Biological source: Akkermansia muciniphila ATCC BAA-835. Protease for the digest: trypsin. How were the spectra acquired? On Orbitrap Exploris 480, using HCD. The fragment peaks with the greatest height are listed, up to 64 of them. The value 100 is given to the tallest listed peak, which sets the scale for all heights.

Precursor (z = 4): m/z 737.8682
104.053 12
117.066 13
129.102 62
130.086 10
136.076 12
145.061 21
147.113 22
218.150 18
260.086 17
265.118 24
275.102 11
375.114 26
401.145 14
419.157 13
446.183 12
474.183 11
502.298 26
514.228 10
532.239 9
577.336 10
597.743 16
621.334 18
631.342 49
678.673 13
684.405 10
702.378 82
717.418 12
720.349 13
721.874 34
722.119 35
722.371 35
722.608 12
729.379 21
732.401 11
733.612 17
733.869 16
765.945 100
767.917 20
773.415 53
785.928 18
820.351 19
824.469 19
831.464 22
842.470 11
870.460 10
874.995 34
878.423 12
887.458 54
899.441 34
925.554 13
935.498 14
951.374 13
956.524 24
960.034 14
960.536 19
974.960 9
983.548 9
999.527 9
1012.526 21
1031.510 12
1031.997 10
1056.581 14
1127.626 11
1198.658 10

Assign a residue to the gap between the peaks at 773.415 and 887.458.
That is a gap of 114.043, so it matches asparagine (N) (residue mass 114.043).

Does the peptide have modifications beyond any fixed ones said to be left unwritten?
Yes, it carries oxidation on M6.

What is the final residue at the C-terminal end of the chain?
Lysine, i.e. K.

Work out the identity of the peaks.
y1+ +K 147.11, y2+ +A 218.15, y5+ +ANV 502.30, y6+ +E 631.34, y7+ +A 702.38, y8+ +A 773.42, y9+ +N 887.46, y15++ 785.93, y16++ +L 842.47, y18++ +DA 935.50, y19++ +Q 999.53, b2+ +SG 145.06, b3+ +D 260.09, b4+ +D 375.11, b5+ +V 474.18, b8+ +M[Oxidation]KA 820.35, b11++ +MQD 597.74, b18++ 974.96, b19++ +L 1031.51, y1-H2O+ 129.10, y1-NH3+ 130.09, a2+ 117.07, prec-NH3++++ 733.61, imm(M) 104.05, prec-NH3++++ isotope 733.87

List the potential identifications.
- SGDDVM[Oxidation]KAMQDALKNKEALNAAEANVAK (0.90)
- SGDDVMKAM[Oxidation]QDALKNKEALNAAEANVAK (0.10)
The site of the modification is ambiguous.